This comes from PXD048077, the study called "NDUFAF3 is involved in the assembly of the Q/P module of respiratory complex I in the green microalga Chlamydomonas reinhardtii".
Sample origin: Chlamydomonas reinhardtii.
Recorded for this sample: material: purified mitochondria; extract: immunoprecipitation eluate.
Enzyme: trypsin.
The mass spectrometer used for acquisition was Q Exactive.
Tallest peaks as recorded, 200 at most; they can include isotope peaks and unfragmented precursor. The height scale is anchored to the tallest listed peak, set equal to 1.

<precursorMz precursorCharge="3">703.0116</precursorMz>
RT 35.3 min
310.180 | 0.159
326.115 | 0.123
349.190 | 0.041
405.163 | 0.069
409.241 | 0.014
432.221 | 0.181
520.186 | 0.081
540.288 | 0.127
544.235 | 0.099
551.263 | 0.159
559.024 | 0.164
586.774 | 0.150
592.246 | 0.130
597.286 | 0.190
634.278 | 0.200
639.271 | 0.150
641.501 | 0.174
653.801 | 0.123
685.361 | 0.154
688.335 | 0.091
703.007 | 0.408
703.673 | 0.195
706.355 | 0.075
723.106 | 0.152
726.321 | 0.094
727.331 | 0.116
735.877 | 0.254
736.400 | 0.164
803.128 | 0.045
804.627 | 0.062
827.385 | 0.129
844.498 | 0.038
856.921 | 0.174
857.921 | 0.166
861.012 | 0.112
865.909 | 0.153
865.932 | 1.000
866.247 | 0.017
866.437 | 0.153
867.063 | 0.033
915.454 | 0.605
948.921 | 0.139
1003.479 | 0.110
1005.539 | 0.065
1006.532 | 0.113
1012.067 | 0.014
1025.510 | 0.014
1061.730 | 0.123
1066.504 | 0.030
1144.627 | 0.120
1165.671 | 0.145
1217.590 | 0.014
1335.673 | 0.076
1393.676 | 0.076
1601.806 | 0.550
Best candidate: GGYVEMTNIHPGAIEEVYK
Estimated confidence: secure, 99%
Lower-ranked matches: nothing close
Chemical formula: C94H143N23O30S
Precursor mass error: +1.8 ppm
Observed mass: 2106.013 Da
Order not shown by the fragments: G2-Y3, N8-H10, P11-E16, Y18-K19
Annotated peaks: y2 at 310.180 | y3 at 409.241 | int(PGAIEE) at 597.286 | y12^2 at 685.361 | y13^2 at 735.877 | y15-18^2 at 856.921 | y15^2 at 865.932 | y15^2 M+1 at 866.437 | y16^2 at 915.454 | y9 at 1005.539 | y18^2 at 1025.510 | y14 at 1601.806